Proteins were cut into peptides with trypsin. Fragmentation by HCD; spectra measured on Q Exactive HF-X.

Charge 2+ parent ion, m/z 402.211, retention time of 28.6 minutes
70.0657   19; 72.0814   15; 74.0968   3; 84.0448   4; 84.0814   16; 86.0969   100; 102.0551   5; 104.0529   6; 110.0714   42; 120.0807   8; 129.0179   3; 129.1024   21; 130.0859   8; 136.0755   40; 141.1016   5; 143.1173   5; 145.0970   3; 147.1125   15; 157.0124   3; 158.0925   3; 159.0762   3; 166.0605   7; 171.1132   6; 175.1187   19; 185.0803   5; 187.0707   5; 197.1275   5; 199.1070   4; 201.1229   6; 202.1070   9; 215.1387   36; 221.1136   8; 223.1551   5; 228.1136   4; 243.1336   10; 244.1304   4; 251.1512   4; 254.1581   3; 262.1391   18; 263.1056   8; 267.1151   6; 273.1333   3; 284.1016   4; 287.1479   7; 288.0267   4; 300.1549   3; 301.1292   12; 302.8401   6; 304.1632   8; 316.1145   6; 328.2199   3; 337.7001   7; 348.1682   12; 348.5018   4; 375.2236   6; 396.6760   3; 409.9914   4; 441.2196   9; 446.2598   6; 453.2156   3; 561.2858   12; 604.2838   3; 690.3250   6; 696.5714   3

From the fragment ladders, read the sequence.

For the precursor at m/z 402.211 in charge state 2+, the neutral mass is 802.407 Da.

y series read C-terminus first; origin at water plus a proton (19.018):
y1 147.1125: +128.0947 = K
y2 262.1391: +115.0266 = D
y3 375.2236: +113.0845 = L/I
y4 446.2598: +71.0362 = A
y5 561.2858: +115.0260 = D
y6 690.3250: +129.0392 = E
Delta (MH+ - last y): 113.09 = L/I

Match = LEDALDK, mass (calc.) = 802.407 Da. The steps do not tell L from I, so the letters chosen there are not shown by the ladders.

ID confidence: very strong
Fragment ions:
m/z 84.04: imm. E-H2O
m/z 84.08: imm. K-NH3
m/z 86.10: imm. L/I
m/z 102.06: imm. E
m/z 129.10: y1-H2O+
m/z 130.09: y1-NH3+
m/z 147.11: y1+
m/z 215.14: a2+
m/z 243.13: b2+
m/z 244.13: y2-H2O+
m/z 262.14: y2+
m/z 300.15: internal DAL
m/z 316.11: internal EDA
m/z 375.22: y3+
m/z 446.26: y4+
m/z 561.29: y5+
m/z 690.33: y6+